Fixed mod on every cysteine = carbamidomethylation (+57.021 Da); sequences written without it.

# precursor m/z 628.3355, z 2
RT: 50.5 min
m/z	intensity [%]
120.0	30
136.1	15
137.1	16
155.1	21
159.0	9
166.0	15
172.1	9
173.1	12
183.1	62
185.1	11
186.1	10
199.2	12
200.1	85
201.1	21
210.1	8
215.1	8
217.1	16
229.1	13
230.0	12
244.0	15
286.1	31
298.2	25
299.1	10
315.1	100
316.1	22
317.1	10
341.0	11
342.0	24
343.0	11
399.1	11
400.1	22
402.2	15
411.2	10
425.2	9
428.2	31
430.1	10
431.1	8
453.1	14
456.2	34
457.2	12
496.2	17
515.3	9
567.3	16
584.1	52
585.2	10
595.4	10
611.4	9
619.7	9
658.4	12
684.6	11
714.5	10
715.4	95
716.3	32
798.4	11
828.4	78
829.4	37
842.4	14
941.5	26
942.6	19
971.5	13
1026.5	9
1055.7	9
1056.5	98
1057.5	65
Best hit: AQDLIMQGIMK[Label:13C(6)15N(2)]
Certainty: confident
Other contenders: none
Molecular formula: C47[13C]6H94N12[15N]2O16S2
Theoretical neutral mass: 1254.6556 Da
Backbone bonds with an ion: 8 of 10
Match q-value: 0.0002
Taxon: Saccharomyces cerevisiae
Explained peaks: 137.1 y1-18, 155.1 y1, 172.1 a2, 183.1 b2-17, 200.1 b2, 286.1 y2, 298.2 b3-17, 315.1 b3, 399.1 y3, 400.1 a4, 411.2 b4-17, 428.2 b4, 456.2 y4, 457.2 y4 isotope, 567.3 y5-17, 715.4 y6, 716.3 y6 isotope, 828.4 y7, 829.4 y7 isotope, 941.5 y8, 942.6 y8 isotope, 1056.5 y9, 1057.5 y9 isotope

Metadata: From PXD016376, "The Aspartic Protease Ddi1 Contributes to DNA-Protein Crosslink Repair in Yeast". Sample source (organism): Saccharomyces cerevisiae. Recorded for this sample: material: chromatin fraction. The proteins were cleaved with trypsin. Fragmentation by HCD; spectra measured on Orbitrap Fusion. Fragment tolerance: 0.5 m/z.